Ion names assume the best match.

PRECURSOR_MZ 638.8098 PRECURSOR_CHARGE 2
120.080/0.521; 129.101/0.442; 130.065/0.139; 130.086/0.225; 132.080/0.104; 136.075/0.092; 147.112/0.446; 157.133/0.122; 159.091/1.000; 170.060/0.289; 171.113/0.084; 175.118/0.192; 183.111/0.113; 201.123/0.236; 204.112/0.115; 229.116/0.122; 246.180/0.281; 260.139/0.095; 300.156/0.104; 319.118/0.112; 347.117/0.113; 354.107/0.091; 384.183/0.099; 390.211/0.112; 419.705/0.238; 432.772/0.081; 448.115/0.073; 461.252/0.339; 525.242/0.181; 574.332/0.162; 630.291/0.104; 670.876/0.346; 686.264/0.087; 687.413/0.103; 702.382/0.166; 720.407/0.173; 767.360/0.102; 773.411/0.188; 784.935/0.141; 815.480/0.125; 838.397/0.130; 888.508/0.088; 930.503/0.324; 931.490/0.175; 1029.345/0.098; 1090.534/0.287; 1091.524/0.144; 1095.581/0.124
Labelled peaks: [(159.091, "imm(W)"), (147.112, "y(1)"), (129.101, "y(1)-H2O"), (461.252, "y(4)"), (930.503, "y(8)"), (1090.534, "y(9)"), (130.086, "y(1)-NH3"), (574.332, "y(5)"), (815.480, "y(7)"), (347.117, "b(2)"), (319.118, "a(2)"), (390.211, "y(3)"), (630.291, "prec-NH3²⁺"), (687.413, "y(6)"), (686.264, "b(5)-NH3")]
Top hit: WC[+57.0215]DQLIAGWK (0.99)
Modifications: carbamidomethylation on C2
Elemental formula: C59H85N15O15S
Cleavages seen: 8 of 9
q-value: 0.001
Order taken from the database: G8-W9

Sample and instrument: enzyme=trypsin. Setup: Orbitrap Exploris 480, HCD.